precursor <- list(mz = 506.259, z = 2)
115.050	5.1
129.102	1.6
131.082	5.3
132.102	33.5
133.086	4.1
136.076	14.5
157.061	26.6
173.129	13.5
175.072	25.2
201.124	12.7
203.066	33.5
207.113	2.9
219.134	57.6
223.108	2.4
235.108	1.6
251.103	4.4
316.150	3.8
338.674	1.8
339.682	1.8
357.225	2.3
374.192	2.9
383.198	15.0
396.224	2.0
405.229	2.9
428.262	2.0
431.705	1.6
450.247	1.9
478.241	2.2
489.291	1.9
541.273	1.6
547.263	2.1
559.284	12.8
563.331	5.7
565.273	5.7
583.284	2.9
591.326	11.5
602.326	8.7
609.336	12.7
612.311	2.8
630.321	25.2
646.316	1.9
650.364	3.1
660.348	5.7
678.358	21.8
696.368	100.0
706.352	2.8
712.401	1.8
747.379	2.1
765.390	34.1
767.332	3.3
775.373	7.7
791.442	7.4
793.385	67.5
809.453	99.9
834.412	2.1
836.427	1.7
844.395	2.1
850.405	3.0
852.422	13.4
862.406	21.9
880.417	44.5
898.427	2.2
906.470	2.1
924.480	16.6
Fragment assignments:
* 696.368 = y6
* 809.453 = y7
* 793.385 = b7
* 219.134 = y2
* 880.417 = b8
* 765.390 = a7
* 132.102 = y1
* 203.066 = b2
* 175.072 = a2
* 630.321 = b6
* 862.406 = b8-H2O
* 678.358 = y6-H2O
* 924.480 = y8
* 136.076 = imm Y
* 852.422 = a8
* 559.284 = b5
* 609.336 = y5
* 201.124 = y2-H2O
* 591.326 = y5-H2O
* 602.326 = a6
* 775.373 = b7-H2O
* 791.442 = y7-H2O
* 251.103 = int(YS)
* 316.150 = b3
* 207.113 = int(AY-CO)
* 405.229 = y7++
* 612.311 = b6-H2O
* 223.108 = int(YS-CO)
* 357.225 = int(LSR)
* 478.241 = int(SRAY)
* 906.470 = y8-H2O
* 396.224 = y7-H2O++
* 428.262 = int(LSRA)
* 339.682 = y6-H2O++
* 431.705 = b8-H2O++
* 235.108 = int(AY)
* 541.273 = b5-H2O
Proposed peptide: SDLSRAYSL (high, 99%)
Mods: none
Elemental formula: C43H70N12O16
Theoretical neutral mass: 1010.5033 Da
Intensity explained: 85%
Bond coverage: 8 of 8
Protein: Serum amyloid P-component (APCS, P02743)
Position in protein: 60-68
Species: Homo sapiens
Order not fixed by the main ion series: none

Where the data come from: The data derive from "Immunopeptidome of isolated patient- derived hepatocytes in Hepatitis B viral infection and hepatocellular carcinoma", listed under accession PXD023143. Origin (species): Homo sapiens. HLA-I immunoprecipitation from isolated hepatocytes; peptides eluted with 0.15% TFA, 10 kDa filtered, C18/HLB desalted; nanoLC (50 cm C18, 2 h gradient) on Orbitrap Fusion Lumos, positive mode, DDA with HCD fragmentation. Conditions of this sample: extract: HLA-I bound peptides (immunoprecipitation). Digestion: none; peptides measured without protease treatment. Fragmentation was carried out by HCD, with Orbitrap Fusion Lumos as the instrument.